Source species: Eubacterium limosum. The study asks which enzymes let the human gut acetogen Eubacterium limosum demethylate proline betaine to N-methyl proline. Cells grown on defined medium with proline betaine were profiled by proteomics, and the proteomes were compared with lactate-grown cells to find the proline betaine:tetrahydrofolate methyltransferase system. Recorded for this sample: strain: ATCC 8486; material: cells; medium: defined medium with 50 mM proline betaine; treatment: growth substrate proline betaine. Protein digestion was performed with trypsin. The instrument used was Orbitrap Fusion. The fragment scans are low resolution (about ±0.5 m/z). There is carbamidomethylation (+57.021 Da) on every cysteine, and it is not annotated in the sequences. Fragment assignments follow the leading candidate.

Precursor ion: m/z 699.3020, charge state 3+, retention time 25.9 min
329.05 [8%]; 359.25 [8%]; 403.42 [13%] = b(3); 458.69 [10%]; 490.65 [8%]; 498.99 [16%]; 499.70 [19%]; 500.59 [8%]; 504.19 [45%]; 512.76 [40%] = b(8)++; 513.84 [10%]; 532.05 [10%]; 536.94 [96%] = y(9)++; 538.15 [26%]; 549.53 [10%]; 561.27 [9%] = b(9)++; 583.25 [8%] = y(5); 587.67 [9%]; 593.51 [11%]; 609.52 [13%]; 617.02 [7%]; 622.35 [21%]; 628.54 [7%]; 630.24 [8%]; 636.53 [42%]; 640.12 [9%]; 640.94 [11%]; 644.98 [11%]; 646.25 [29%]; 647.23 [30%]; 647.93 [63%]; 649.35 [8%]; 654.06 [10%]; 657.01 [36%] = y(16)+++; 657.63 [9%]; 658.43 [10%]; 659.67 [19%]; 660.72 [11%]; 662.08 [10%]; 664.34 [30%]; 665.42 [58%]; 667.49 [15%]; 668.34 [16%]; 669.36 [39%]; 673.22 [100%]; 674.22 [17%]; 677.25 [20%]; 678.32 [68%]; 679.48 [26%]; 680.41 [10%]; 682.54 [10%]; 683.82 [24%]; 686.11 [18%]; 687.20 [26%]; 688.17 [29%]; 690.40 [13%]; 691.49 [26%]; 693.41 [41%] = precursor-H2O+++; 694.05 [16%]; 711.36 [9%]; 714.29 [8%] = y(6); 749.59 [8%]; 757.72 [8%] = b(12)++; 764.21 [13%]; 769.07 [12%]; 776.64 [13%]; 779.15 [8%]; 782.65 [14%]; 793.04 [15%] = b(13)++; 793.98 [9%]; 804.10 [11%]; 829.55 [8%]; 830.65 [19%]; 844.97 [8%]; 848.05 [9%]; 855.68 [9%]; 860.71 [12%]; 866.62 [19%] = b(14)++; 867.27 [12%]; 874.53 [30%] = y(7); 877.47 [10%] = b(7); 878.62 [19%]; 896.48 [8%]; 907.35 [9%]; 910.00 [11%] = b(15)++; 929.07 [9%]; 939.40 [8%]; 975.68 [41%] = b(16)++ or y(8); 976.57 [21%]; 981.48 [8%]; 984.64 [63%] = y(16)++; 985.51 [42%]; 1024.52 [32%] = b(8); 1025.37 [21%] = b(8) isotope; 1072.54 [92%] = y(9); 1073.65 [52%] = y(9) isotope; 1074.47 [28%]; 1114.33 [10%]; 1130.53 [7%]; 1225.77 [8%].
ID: KNCKECGFPTCMAFSMK
Match probability: 99%
Chemical formula: C87H138N24O26S5
Monoisotopic mass: 2094.8818 Da
Explained intensity: 31%
Cleavages seen: 11 of 16
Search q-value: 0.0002
Residues whose order the peaks leave open: N2-C3, K4-G7, M16-K17